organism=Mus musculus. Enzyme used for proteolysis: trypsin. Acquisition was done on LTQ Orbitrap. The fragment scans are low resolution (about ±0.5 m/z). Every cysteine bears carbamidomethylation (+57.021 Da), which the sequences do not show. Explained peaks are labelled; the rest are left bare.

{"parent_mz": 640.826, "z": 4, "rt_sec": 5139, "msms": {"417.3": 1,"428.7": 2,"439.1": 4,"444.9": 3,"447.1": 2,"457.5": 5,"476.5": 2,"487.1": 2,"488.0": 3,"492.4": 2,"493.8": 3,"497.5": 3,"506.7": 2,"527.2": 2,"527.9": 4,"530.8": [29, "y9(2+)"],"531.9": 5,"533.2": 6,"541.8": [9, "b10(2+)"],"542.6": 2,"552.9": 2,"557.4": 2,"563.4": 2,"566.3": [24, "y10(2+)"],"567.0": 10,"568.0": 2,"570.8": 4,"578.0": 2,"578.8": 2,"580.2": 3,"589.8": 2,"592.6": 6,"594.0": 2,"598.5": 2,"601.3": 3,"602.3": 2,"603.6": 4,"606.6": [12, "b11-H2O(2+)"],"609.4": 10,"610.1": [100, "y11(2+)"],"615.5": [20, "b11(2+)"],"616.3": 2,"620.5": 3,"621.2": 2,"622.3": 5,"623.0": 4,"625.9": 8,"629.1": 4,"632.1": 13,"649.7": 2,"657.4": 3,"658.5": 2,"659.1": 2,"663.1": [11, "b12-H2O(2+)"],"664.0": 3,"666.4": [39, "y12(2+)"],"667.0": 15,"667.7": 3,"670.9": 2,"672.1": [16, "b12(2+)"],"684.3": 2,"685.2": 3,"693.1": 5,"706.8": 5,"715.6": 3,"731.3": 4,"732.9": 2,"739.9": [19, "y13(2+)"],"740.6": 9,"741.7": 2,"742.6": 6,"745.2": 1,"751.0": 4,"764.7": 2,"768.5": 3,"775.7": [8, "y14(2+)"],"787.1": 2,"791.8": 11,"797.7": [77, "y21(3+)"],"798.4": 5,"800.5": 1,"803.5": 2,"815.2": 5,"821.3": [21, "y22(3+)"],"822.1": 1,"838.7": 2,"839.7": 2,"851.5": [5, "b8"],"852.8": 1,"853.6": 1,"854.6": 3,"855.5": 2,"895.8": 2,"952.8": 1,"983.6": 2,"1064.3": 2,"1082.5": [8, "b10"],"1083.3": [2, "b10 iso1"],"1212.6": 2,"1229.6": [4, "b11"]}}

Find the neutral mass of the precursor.
Take the m/z, subtract 1.00728, multiply what remains by 4, and you get 2559.275 Da.

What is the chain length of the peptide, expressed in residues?
23 residues.

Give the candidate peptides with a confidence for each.
VASILHDDCAFLSAFGDLSK[+6.0201]PER[+6.0201] (almost certain, 99%)